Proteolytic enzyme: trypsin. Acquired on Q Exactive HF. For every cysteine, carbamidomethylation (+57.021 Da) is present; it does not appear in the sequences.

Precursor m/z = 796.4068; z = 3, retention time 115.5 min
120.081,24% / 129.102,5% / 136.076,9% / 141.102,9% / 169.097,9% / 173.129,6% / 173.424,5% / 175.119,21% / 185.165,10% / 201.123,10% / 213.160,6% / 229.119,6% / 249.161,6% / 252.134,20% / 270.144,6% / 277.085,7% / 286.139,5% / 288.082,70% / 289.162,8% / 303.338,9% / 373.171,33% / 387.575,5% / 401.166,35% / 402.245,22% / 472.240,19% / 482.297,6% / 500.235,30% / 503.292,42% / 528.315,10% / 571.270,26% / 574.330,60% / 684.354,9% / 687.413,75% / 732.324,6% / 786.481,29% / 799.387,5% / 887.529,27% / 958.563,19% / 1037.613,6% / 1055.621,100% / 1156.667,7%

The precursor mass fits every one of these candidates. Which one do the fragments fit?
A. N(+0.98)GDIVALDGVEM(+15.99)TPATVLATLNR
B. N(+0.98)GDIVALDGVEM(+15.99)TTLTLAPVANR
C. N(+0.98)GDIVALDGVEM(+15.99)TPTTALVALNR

The peptide is N(+0.98)GDIVALDGVEM(+15.99)TPATVLATLNR (A). Match counts for b and y ions: 18 for A, 11 for B and 13 for C.

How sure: 0.95
Identified fragments: 141.102 int(PA-CO); 169.097 int(PA); 173.129 int(TV-CO); 175.119 y1; 185.165 int(IV-CO); 201.123 int(TV); 213.160 int(IV); 229.119 int(DI); 252.134 int(TPA-H2O); 270.144 int(TPA); 277.085 int(EM(+15.99)); 286.139 int(GDI); 288.082 b3; 289.162 y2; 373.171 a4; 401.166 b4; 402.245 y3; 472.240 a5; 482.297 int(PATVL); 500.235 b5; 503.292 y4; 528.315 y10 2+; 571.270 b6; 574.330 y5; 684.354 b7; 687.413 y6; 786.481 y7; 799.387 b8; 887.529 y8; 958.563 y9; 1037.613 y10-H2O; 1055.621 y10; 1156.667 y11